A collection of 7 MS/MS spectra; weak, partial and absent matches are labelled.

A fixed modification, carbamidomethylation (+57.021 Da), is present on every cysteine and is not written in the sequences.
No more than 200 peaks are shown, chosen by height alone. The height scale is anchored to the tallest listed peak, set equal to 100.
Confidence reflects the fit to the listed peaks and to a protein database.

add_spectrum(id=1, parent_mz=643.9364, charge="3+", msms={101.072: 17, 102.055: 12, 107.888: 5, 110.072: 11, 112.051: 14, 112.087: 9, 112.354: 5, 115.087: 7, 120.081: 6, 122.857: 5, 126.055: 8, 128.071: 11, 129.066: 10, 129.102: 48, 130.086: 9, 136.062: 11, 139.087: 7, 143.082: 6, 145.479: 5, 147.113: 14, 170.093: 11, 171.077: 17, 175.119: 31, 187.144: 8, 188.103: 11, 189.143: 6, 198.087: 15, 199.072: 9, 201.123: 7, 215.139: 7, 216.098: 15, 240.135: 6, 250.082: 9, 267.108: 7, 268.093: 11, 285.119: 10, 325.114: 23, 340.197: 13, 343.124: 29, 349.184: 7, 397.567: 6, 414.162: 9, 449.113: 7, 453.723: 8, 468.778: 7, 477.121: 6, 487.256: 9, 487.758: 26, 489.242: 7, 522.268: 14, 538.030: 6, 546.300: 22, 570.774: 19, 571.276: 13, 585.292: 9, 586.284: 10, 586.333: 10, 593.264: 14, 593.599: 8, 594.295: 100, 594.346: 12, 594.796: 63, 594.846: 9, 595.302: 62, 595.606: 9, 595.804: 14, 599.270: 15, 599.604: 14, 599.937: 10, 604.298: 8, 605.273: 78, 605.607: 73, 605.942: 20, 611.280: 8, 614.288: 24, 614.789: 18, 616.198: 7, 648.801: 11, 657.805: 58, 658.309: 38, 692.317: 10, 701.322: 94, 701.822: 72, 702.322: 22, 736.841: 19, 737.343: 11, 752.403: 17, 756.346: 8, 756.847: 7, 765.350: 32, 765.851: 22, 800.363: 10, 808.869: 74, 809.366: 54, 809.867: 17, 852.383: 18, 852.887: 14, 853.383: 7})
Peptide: QSSGASSSSFSSSRAS[Phospho]SSR
Confidence: about even
Not ruled out: QSSGASSSSFS[Phospho]SSRASSSR, less likely; QSSGASSSSFSSS[Phospho]RASSSR, less likely; QSSGASSSSFSS[Phospho]SRASSSR, less likely
Too few site-determining ions to place the modification firmly.
Fragment ions (top candidate): {"101.072": "a1", "112.087": "imm(R-NH3)", "120.081": "imm(F)", "129.066": "GA internal", "175.119": "y1", "188.103": "a2", "198.087": "b2-H2O", "199.072": "b2-NH3", "216.098": "b2", "250.082": "y4-NH3 2+", "285.119": "b3-H2O", "343.124": "b4-NH3", "349.184": "y3", "414.162": "b5-NH3", "453.723": "y9-H3PO4 2+", "489.242": "y5-H3PO4", "570.774": "y11-H3PO4 2+", "571.276": "y11-H3PO4 2+ M+1", "605.273": "b7", "611.280": "precursor-H3PO4 3+", "614.288": "y12-H3PO4 2+", "614.789": "y12-H3PO4 2+ M+1", "657.805": "y13-H3PO4 2+", "658.309": "y13-H3PO4 2+ M+1", "701.322": "y14-H3PO4 2+", "701.822": "y14-H3PO4 2+ M+1", "702.322": "y14-H3PO4 2+ M+2", "736.841": "y15-H3PO4 2+", "737.343": "y15-H3PO4 2+ M+1", "765.350": "y16-H3PO4 2+", "765.851": "y16-H3PO4 2+ M+1", "808.869": "y17-H3PO4 2+", "809.366": "y17-H3PO4 2+ M+1", "809.867": "y17-H3PO4 2+ M+2", "852.383": "y18-H3PO4 2+", "852.887": "y18-H3PO4 2+ M+1", "853.383": "y18-H3PO4 2+ M+2"}

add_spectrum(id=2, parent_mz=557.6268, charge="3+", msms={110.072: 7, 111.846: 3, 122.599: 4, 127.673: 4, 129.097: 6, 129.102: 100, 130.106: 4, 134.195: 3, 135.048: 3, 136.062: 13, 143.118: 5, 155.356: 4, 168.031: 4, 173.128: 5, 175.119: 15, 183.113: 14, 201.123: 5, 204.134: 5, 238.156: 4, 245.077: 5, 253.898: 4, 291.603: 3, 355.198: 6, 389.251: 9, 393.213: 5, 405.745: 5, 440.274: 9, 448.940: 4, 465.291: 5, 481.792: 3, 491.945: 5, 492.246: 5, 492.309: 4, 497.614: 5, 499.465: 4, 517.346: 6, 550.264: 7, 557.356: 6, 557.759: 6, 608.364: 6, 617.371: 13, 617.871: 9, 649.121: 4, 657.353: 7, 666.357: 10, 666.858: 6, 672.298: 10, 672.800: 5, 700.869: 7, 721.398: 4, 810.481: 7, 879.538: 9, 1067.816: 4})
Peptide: none found

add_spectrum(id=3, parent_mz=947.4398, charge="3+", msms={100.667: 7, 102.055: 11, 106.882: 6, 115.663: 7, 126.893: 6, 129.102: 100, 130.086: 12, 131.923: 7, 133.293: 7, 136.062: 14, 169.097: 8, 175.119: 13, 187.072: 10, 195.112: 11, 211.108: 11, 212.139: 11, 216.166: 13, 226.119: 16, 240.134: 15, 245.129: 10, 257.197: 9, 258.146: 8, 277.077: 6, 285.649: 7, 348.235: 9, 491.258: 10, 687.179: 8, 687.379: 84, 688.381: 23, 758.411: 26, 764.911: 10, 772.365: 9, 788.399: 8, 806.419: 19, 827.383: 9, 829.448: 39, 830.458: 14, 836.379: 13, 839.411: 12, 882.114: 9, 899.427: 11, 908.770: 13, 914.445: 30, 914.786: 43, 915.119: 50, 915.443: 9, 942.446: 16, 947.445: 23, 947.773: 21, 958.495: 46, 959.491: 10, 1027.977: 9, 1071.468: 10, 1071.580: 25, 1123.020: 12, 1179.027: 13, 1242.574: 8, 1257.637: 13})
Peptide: no confident match

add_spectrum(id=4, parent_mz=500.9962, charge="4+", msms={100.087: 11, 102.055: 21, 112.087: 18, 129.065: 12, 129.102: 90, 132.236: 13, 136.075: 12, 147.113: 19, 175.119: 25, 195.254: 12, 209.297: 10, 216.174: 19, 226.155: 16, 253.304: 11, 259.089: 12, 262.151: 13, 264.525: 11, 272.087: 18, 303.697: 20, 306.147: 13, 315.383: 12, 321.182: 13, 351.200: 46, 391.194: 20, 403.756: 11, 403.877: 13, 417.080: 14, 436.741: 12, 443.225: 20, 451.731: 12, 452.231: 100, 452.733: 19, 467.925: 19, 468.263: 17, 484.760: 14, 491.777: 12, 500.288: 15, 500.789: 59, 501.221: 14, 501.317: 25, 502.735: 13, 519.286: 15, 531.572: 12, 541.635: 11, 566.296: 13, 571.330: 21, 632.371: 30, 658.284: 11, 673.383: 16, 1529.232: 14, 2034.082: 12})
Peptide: unknown

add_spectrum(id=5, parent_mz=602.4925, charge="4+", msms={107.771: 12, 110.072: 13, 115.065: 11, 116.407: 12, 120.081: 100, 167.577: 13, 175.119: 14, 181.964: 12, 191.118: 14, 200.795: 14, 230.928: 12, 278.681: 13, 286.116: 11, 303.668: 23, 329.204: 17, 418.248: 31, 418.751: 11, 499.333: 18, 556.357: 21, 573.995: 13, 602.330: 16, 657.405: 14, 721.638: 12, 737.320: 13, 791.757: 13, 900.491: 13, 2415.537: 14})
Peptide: no peptide assigned

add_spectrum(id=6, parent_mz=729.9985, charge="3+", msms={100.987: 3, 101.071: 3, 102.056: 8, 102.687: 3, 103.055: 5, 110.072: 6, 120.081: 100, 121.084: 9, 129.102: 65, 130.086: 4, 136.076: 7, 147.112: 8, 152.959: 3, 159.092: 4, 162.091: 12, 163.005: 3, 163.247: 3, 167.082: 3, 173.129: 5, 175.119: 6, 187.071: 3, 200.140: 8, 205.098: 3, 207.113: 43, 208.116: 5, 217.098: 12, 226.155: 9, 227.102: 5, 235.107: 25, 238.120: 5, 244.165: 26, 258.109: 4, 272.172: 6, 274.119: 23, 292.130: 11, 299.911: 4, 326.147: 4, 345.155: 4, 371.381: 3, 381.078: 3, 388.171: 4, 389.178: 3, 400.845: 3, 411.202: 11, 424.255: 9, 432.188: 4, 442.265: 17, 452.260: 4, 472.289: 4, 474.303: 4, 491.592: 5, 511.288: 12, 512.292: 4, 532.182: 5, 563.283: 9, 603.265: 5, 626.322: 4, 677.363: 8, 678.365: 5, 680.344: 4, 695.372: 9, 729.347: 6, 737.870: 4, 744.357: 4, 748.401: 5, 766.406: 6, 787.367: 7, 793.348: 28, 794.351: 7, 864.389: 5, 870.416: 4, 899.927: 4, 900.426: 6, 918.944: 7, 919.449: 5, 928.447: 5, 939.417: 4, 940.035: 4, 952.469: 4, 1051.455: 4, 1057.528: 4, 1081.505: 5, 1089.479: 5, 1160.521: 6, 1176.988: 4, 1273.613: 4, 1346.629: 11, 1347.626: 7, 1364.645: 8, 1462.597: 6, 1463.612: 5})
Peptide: no confident match

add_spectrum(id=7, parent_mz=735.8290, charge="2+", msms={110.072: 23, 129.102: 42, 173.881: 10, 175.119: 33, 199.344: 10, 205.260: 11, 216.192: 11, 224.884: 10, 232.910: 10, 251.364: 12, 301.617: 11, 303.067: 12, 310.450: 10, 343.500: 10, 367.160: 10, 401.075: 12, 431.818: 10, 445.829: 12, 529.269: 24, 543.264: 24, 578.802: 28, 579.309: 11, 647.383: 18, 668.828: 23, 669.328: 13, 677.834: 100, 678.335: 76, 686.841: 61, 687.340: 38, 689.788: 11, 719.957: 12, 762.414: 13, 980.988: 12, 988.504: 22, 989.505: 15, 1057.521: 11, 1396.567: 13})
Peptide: ESVS[Phospho]PEDSEKKR
Confidence: almost certain
Mass error: +2.4 ppm
Fragment ions: {"175.119": "y1", "529.269": "y9-H3PO4 2+", "578.802": "y10-H3PO4 2+", "579.309": "y10-H3PO4 2+ M+1", "647.383": "y5", "686.841": "precursor-H3PO4 2+", "687.340": "precursor-H3PO4 2+ M+1", "762.414": "y6", "988.504": "y8", "989.505": "y8 M+1", "1057.521": "y9-H3PO4"}

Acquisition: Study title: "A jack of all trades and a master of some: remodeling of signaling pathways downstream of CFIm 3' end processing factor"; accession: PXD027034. The sample analysed here came from Homo sapiens. These spectra were measured on Q Exactive HF.